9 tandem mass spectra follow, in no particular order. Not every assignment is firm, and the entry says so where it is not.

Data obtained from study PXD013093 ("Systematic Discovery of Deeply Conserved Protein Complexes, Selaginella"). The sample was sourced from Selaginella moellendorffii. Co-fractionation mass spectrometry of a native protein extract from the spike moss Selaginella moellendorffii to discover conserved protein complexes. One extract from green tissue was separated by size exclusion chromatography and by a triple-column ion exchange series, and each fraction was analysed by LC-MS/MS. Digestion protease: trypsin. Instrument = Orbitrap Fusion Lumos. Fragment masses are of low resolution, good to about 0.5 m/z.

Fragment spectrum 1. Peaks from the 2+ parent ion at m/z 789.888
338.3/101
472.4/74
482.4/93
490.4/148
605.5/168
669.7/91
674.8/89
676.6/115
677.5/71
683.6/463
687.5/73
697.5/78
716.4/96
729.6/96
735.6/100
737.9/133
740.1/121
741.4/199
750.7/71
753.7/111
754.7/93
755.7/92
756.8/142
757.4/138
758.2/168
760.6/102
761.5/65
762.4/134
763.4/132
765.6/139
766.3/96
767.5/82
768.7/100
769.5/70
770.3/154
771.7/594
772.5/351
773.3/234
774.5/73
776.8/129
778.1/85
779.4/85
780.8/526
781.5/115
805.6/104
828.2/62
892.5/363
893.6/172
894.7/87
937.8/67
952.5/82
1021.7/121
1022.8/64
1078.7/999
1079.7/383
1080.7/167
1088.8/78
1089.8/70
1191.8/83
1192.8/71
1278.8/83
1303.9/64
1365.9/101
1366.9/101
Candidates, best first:
1. LVSSIGESEADSQQK at M+1 | very strong
Share of listed intensity explained: 44%; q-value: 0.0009; Protein's organism: Selaginella moellendorffii; Precursor neutral mass: 1577.761 Da (M+1 peak); Stretches of unproven order: L1-V2, S12-Q13, Q14-K15
Matched peaks:
490.4: y4
605.5: y5 +D
676.6: y6 +A
805.6: y7 +E
892.5: y8 +S
1021.7: y9 +E
1078.7: y10 +G
1191.8: y11 +I
1278.8: y12 +S
1365.9: y13 +S
683.6: y13++
1088.8: b11
1303.9: b13 +SQ
482.4: b5-H2O
780.8: precursor-H2O++
893.6: y8 M+1
1022.8: y9 M+1
1079.7: y10 M+1
1192.8: y11 M+1
1366.9: y13 M+1

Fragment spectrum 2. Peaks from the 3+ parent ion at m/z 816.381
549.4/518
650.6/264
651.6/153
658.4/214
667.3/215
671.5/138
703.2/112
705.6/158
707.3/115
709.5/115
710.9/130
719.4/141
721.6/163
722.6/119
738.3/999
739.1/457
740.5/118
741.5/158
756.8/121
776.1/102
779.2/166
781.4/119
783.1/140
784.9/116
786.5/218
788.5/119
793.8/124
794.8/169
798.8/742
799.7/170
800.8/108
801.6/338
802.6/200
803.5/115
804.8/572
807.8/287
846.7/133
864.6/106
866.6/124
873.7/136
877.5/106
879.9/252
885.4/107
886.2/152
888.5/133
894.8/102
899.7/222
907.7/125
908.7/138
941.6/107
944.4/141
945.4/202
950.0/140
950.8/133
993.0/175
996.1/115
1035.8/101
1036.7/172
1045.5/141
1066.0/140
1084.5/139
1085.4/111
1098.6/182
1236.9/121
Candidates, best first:
1. YVDFFEPNTQAVEWATPW[Trp->Kynurenin]SR | very weak
Precursor neutral mass: 2446.121 Da
Matched peaks:
549.4: y4
650.6: y5 +T
721.6: y6 +A
907.7: y7 +W
1036.7: y8 +E
1035.8: y17++
801.6: b6
899.7: b15++
802.6: b6 M+1

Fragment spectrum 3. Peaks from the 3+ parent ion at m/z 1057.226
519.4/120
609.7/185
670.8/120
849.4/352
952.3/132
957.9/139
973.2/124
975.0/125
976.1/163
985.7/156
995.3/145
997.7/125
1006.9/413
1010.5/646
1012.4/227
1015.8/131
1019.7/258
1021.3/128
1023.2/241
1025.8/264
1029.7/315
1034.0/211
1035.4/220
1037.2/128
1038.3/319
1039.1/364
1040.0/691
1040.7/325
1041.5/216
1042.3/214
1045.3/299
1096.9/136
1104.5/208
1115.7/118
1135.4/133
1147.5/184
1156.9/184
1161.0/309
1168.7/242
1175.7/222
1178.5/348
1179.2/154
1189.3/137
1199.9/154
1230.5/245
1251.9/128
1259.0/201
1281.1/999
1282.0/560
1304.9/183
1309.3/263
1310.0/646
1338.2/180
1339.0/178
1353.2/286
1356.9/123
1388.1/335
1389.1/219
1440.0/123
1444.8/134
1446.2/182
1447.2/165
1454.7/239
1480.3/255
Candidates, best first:
1. IPAIVDPNGPDGKPMN[Deamidated]VFESGAILLYLAEK | very weak
2. IPAIVDPN[Deamidated]GPDGKPMNVFESGAILLYLAEK | very weak
Localization is not certain.
Precursor neutral mass: 3168.656 Da
Matched peaks (top candidate):
849.4: y7
1012.4: y18++
1147.5: y21++ +PDG
1175.7: y22++ +G
1281.1: y24++ +PN
1388.1: y26++ +VD
1444.8: y27++ +I
1480.3: y28++ +A
1019.7: y29+++ +P
1104.5: b22++
1161.0: b23++ +I

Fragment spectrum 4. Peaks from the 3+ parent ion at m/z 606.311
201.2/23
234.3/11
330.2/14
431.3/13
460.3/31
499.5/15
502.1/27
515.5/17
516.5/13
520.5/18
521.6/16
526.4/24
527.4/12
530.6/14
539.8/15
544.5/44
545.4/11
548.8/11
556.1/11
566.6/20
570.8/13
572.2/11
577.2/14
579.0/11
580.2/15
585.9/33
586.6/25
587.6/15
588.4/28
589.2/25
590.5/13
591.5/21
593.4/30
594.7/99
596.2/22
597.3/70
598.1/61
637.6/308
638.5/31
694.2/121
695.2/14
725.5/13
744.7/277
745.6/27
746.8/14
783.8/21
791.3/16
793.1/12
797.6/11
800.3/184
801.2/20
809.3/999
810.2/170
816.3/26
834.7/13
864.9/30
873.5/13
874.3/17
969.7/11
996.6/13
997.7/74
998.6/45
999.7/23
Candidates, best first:
1. AEETLAAETVDKVPESK | very strong
Share of listed intensity explained: 63%; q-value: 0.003; Protein's organism: Selaginella moellendorffii; Precursor neutral mass: 1815.911 Da; Peptide ends: one end was not made by the enzyme; Stretches of unproven order: A1-E2, A6-E8, T9-V13, P14-K17
Matched peaks:
460.3: y4
502.1: y9++
637.6: y12++ +AAE
694.2: y13++ +L
744.7: y14++ +T
809.3: y15++ +E
201.2: b2 +AE
544.5: b5 +ETL
526.4: b5-H2O
597.3: b6-H2O
800.3: y15-H2O++ or y15-NH3++
545.4: b5 M+1

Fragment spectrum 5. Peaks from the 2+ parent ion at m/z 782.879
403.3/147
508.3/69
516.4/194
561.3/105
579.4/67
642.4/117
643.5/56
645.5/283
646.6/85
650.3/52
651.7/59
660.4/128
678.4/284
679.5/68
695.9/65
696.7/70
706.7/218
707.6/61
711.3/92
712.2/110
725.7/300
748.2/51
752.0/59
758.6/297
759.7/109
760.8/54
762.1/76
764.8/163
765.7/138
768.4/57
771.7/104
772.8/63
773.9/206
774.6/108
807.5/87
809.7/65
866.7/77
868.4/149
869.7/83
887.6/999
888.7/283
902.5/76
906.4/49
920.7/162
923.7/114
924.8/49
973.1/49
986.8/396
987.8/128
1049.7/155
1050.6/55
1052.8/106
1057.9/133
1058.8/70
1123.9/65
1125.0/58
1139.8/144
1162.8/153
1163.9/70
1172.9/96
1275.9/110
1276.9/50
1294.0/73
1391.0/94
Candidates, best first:
1. SSW[Dioxidation]DAVELEILDR | strong
Share of listed intensity explained: 61%; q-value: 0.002; Protein's organism: Selaginella moellendorffii; Precursor neutral mass: 1563.743 Da; Stretches of unproven order: S1-W3, D12-R13
Matched peaks:
403.3: y3 +LDR
516.4: y4 +I
645.5: y5 +E
758.6: y6 +L
887.6: y7 +E
986.8: y8 +V
1172.9: y10 +DA
508.3: b4
579.4: b5 +A
678.4: b6 +V
807.5: b7 +E
920.7: b8 +L
1049.7: b9 +E
1162.8: b10 +I
1275.9: b11 +L
869.7: y7-H2O
561.3: b5-H2O
660.4: b6-H2O
902.5: b8-H2O
1391.0: y11 or b12
773.9: precursor-H2O++
646.6: y5 M+1
679.5: b6 M+1
759.7: y6 M+1
888.7: y7 M+1
987.8: y8 M+1
1050.6: b9 M+1
1163.9: b10 M+1
1276.9: b11 M+1

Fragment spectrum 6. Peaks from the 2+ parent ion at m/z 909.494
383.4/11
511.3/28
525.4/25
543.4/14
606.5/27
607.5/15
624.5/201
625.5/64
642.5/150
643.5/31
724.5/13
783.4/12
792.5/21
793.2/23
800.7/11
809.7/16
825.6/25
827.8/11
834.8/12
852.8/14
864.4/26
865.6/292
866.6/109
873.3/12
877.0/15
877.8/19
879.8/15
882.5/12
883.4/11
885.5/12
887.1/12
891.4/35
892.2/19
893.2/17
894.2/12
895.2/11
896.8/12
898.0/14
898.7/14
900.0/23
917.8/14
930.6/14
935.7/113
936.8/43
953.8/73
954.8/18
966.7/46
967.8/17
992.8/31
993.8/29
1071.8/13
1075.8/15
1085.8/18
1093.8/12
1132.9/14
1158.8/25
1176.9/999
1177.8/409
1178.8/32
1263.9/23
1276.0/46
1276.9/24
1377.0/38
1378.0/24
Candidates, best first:
1. VTQITVPLTPPEGFYR | strong
Share of listed intensity explained: 75%; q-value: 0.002; Protein's organism: Selaginella moellendorffii; Precursor neutral mass: 1816.973 Da; Peptide ends: one end was not made by the enzyme; Stretches of unproven order: V1-I4, P7-L8, P10-E12, G13-R16
Matched peaks:
865.6: y7
966.7: y8 +T
1176.9: y10 +PL
1276.0: y11 +V
1377.0: y12 +T
642.5: b6
953.8: b9 +PLT
1276.9: b12 +PPE
1158.8: y10-H2O
624.5: b6-H2O
935.7: b9-H2O
643.5: b6 M+1
866.6: y7 M+1
954.8: b9 M+1
967.8: y8 M+1
1177.8: y10 M+1
1378.0: y12 M+1

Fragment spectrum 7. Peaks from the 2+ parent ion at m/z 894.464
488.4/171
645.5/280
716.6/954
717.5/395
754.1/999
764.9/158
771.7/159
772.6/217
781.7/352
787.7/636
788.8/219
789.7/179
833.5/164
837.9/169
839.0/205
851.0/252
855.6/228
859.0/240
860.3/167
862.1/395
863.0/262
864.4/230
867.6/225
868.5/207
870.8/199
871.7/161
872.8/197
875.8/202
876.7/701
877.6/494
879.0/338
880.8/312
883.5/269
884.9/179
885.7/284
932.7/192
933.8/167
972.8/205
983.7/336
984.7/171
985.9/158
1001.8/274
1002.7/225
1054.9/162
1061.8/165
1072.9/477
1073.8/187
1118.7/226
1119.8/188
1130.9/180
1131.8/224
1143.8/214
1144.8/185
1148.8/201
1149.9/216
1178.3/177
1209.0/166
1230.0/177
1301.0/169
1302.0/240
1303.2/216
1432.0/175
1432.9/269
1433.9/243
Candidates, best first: not identified
Precursor neutral mass: 1786.913 Da

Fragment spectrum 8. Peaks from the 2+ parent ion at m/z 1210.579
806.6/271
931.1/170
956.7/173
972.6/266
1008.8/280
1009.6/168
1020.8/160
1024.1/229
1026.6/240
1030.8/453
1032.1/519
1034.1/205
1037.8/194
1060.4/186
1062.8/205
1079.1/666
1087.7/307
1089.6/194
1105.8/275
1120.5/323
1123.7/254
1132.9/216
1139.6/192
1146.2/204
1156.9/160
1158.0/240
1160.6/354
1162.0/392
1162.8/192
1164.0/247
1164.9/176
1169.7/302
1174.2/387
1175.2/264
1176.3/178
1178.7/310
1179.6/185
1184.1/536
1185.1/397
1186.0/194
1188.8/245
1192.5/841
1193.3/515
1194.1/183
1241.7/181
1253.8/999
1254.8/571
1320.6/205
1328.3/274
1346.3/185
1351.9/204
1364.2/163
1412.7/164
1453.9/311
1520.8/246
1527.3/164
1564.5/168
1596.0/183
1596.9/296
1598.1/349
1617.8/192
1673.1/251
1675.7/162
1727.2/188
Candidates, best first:
1. QIFSEFAGGTKPAESGYSGSGDVK at M+1 | moderate
Precursor neutral mass: 2419.143 Da (M+1 peak)
Matched peaks:
956.7: y10
1253.8: y13 +PAE
1596.9: y17
972.6: y20++ +EFA
1089.6: y22++ +FS
1146.2: y23++ +I
1087.7: b22++
1139.6: y12-NH3
1254.8: y13 M+1
1598.1: y17 M+1

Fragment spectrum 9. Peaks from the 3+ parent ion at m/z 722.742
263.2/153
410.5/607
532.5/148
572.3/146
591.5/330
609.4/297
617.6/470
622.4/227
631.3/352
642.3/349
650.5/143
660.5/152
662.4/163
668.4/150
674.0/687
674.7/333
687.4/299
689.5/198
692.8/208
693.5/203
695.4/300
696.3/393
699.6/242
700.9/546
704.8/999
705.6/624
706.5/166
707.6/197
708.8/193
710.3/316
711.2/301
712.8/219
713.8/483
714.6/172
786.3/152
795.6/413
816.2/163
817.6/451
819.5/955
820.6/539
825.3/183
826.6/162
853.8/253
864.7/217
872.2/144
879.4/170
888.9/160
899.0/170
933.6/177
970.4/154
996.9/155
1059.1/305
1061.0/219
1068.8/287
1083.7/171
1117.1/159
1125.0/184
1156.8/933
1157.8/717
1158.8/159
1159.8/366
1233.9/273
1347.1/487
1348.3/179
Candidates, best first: unidentified
Precursor neutral mass: 2165.204 Da